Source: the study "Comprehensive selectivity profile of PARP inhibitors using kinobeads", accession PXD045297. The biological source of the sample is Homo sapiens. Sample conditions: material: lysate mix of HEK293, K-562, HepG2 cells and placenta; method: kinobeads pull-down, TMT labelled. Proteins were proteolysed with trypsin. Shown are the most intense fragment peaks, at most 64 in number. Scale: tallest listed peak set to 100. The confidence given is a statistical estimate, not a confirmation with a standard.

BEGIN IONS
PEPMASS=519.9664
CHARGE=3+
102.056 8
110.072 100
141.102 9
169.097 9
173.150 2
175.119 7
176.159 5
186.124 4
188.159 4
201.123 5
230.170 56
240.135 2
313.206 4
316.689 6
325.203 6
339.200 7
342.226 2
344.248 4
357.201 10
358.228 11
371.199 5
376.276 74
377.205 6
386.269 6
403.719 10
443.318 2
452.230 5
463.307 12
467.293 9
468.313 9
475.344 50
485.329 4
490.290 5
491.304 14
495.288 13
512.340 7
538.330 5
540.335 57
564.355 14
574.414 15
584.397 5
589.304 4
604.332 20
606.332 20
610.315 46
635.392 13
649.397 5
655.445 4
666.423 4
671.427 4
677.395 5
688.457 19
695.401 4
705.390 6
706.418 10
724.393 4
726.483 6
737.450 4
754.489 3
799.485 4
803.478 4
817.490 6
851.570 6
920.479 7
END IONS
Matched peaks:
* 376.28 = y1+ +K(tmt)
* 475.34 = y2+ +V
* 574.41 = y3+ +V
* 688.46 = y4+ +N
* 377.21 = b1+ +(tmt)-M(ox)
* 490.29 = b2+ +L
* 604.33 = b3+ +N
* 371.20 = b4++ +H
* 671.43 = y4-NH3+
* 799.49 = y5-H2O+
* 540.34 = b3-CH4SO+
* 677.40 = b4-CH4SO+
* 920.48 = b6-CH4SO+
* 102.06 = imm. E
* 110.07 = imm. H
* 230.17 = cleaved tag
Proposed sequence: (tmt)-M(ox)LNHENVVK(tmt) (99%)
Modified residues: a TMT 6/10/11-plex tag on the N-terminus, oxidation on M1 and a TMT 6/10/11-plex tag on K9 | Molecular formula: C62[13C]8H118N16[15N]2O19S | Calculated monoisotopic mass: 1556.8750 Da | Intensity explained: 55% | Cleavages seen: 8 of 8 | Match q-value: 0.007 | From protein: Serine/threonine-protein kinase Chk1 (CHEK1, O14757) | Protein's organism: Homo sapiens